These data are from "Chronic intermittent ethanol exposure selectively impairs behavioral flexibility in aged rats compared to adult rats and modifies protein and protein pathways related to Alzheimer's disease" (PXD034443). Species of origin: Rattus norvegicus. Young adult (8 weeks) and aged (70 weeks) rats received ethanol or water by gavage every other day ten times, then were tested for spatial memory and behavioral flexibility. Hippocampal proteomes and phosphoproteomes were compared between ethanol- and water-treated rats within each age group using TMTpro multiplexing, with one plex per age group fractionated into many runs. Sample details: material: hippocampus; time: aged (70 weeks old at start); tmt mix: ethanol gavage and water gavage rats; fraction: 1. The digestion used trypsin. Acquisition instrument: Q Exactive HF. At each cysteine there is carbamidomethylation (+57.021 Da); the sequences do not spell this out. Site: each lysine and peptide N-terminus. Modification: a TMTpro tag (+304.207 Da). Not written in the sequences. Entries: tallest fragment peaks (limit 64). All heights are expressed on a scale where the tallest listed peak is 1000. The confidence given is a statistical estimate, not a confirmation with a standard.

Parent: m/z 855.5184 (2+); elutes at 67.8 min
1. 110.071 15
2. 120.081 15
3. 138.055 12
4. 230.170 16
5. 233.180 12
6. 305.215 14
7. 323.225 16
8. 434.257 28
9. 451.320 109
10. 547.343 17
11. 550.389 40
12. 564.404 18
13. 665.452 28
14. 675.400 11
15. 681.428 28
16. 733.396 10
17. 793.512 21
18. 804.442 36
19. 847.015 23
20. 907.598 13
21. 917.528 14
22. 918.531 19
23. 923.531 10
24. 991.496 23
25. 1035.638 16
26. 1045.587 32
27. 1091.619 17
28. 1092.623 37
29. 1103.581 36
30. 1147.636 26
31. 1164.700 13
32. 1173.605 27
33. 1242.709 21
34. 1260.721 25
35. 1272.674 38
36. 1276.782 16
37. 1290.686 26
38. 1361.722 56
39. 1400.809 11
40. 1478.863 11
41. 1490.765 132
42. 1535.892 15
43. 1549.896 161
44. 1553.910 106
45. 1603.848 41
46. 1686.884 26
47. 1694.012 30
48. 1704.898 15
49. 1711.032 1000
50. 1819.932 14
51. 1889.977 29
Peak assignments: y(1) +K 451.320 | y(2) +I 564.404 | y(3) +T 665.452 | y(4) +Q 793.512 | y(6) +EL 1035.638 | y(8) +LQ 1276.782 | b(1) +E 434.257 | b(2) +L 547.343 | b(3) +Q 675.400 | b(4) +E 804.442 | b(5) +L 917.528 | b(6) +Q 1045.587 | tag ion 305.215
Candidates, best first:
  ELQELQTIK (confidence 99%)
Modified residues: only the fixed ones
Formula: C64[13C]14H134N14[15N]4O23
Theoretical neutral mass: 1709.0220 Da
Error: +0.1 ppm
Backbone bonds with an ion: 8 of 8
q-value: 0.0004
From protein: Protein bassoon (Bsn, O88778)
Residues: 2409-2417
Organism: Rattus norvegicus
Neutral mass: 1709.022 Da
Residues the ladder does not order: none